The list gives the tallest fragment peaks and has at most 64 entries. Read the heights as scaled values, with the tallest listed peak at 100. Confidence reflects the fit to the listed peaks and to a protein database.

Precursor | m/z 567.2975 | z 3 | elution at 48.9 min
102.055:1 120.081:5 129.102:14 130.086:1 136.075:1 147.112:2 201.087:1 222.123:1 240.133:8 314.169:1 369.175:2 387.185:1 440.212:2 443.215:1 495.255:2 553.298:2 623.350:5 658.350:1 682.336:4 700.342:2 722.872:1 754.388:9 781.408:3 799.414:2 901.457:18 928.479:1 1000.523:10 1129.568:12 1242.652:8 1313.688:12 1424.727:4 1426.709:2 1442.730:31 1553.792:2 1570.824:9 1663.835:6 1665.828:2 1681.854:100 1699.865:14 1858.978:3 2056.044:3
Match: EKEAIEVFMKNSFK [99%]
Theoretical neutral mass: 1698.8651 Da | Precursor error: +3.3 ppm | Matched intensity: 61% | Neutral mass: 1698.871 Da | Order not fixed by the main ion series: N11-F13
Assignments: 147.112 is y1, 495.255 is y4, 623.350 is y5, 754.388 is y6, 901.457 is y7, 1000.523 is y8, 1129.568 is y9, 1242.652 is y10, 1313.688 is y11, 1442.730 is y12, 1570.824 is y13, 387.185 is b3, 700.342 is b6, 799.414 is b7, 129.102 is y1-H2O, 130.086 is y1-NH3, 1424.727 is y12-H2O, 240.133 is b2-H2O, 369.175 is b3-H2O, 440.212 is b4-H2O, 553.298 is b5-H2O, 682.336 is b6-H2O, 781.408 is b7-H2O, 928.479 is b8-H2O, 102.055 is a1, 1699.865 is parent, 201.087 is EA internal, 314.169 is EAI internal, 443.215 is EAIE internal, 120.081 is imm. F

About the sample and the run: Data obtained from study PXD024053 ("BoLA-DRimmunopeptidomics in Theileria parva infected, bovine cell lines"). Taxonomy: Bos taurus. The spectra come from peptides that were not subjected to protease digestion.